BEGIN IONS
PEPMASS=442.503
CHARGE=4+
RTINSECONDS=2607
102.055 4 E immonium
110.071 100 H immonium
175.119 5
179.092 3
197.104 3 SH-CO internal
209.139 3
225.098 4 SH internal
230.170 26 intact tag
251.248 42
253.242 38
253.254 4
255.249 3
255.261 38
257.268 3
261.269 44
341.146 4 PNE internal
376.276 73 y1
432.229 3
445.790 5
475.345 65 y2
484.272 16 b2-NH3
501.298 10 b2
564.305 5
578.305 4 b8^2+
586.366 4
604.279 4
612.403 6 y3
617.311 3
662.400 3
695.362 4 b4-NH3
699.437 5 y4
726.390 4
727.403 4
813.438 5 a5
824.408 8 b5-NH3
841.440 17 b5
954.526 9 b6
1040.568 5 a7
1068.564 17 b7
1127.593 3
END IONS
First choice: [TMT6plex]-RDPNELNSHVK[TMT6plex]
Reliability: 99%
Modifications: a TMT 6/10/11-plex tag on the N-terminus and a TMT 6/10/11-plex tag on K11
Chemical formula: C70[13C]8H129N21[15N]2O23
Theoretical neutral mass: 1765.9841 Da
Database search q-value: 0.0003
Protein match: Caveolin (MGAL_10B024142, A0A8B6G7F9)
Species: Mytilus galloprovincialis

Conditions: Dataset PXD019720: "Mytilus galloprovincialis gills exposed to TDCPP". Source organism: Mytilus galloprovincialis. Conditions of this sample: run type: fraction series; material: gills; mixed conditions: control, solvent control (acetone) and TDCPP 10 µg/L at 7 and 28 days; extract: high pH reversed-phase peptide fraction; fraction: fraction 4. The digest was prepared with trypsin. What were the spectra measured on? LTQ Orbitrap Elite.